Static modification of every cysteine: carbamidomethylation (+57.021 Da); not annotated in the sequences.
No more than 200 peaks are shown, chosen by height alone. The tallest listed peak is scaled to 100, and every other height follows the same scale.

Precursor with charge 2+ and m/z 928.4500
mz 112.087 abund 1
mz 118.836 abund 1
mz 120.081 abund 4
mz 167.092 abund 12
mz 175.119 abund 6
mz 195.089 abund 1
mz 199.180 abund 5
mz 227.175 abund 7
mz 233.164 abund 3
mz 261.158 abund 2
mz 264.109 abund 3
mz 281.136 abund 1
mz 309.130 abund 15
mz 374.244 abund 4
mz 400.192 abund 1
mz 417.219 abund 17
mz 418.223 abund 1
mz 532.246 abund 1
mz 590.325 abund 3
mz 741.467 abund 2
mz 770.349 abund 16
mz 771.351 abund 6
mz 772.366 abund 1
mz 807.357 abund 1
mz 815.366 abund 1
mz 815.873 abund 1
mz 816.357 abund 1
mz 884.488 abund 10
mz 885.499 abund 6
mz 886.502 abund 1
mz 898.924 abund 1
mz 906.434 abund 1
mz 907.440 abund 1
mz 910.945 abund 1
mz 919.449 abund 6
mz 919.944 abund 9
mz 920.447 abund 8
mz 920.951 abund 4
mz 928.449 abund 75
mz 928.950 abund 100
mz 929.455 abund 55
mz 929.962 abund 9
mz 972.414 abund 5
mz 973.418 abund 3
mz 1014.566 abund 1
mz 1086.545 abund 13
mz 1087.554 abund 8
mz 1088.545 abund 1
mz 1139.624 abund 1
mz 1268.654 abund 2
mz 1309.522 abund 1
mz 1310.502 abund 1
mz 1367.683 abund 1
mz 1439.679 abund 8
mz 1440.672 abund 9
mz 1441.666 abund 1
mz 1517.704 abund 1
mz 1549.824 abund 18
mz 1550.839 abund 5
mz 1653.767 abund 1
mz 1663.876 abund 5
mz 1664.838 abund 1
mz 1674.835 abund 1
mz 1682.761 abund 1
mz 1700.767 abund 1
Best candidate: ILFIFIDSDHTDNQR, carrying a sodium ion in place of a proton (+21.982 Da) at an undetermined site
ID confidence: 90%
Protein: Protein disulfide-isomerase (P4HB, P07237) | Location: 286-300 | Taxon: Homo sapiens | Neutral mass: 1854.885 Da
Fragment matches:
y1 +R	175.119
y3 +NQ	417.219
y4 +D	532.246
y6 +HT	770.349
y8 +SD	972.414
y13(2+)	815.366
b2 +IL	227.175
b3 +F	374.244
b7	884.488
b9 +SD	1086.545
b12 +HTD	1439.679
y3-17	400.192
a2	199.180
precursor-18(2+)	919.449
precursor-17(2+)	919.944
precursor(2+)	928.449
internal-LF-28	233.164
internal-LF	261.158
R-17 immonium	112.087
F immonium	120.081
y3 iso1	418.223
y6 iso1	771.351
y13(2+) iso1	815.873
b7 iso1	885.499
b7 iso2	886.502
precursor-17(2+) iso1	920.447
precursor-17(2+) iso2	920.951
precursor(2+) iso1	928.950
precursor(2+) iso2	929.455
precursor(2+) iso3	929.962
y8 iso1	973.418
b9 iso1	1087.554
b12 iso1	1440.672
b12 iso2	1441.666

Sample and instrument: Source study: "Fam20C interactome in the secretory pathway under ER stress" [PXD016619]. organism=Homo sapiens. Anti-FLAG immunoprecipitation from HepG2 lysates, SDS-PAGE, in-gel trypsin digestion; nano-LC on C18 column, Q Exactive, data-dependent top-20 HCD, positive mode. For digestion, trypsin was used. MS/MS on Q Exactive, fragmentation by HCD.